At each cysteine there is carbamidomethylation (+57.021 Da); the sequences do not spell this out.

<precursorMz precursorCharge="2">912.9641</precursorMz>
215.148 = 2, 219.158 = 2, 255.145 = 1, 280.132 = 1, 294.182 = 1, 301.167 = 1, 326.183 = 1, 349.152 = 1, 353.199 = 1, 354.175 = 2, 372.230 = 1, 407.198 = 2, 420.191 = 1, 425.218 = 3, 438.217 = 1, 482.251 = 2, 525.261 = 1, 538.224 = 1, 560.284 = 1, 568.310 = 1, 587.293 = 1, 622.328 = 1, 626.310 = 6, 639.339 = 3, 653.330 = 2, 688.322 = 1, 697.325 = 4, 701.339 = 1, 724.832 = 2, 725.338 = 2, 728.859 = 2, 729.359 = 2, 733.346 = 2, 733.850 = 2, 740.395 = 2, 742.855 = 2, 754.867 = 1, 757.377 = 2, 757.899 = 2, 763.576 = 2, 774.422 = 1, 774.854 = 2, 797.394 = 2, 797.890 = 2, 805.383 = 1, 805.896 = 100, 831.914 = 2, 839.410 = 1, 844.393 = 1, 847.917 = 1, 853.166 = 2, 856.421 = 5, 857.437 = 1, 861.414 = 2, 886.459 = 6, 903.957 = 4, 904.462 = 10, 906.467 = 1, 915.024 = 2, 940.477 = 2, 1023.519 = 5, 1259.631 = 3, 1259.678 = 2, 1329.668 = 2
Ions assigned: y6 626.310 | y8 +FI 886.459 | y9 +H 1023.519 | y13(2+) 728.859 | y14(2+) +G 757.377 | y15(2+) +P 805.896 | y16(2+) +T 856.421 | b6 568.310 | b7 +A 639.339 | b3-H2O 294.182 | prec-H2O(2+) 903.957 | int(PGQA) 354.175 | y13(2+) 13C 729.359
Leading candidate: LTPGQAAYHFISGYTAK
Probability correct: 99%
PTMs: none | Calculated mass: 1823.9206 Da | Error: -3.8 ppm | Bond coverage: 9 of 16 | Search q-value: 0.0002 | Protein match: Phosphoenolpyruvate carboxykinase (ATP) (pckA, A0AAC9D2D7) | Neutral mass: 1823.914 Da | Residues whose order the peaks leave open: Q5-A6, F10-I11, S12-K17

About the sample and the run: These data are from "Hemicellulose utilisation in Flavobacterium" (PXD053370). Sample species: Flavobacterium sp. F52. Recorded for this sample: material: whole cells; medium: minimal A medium with glucose. The proteins had been digested by trypsin. Instrument: Orbitrap Fusion.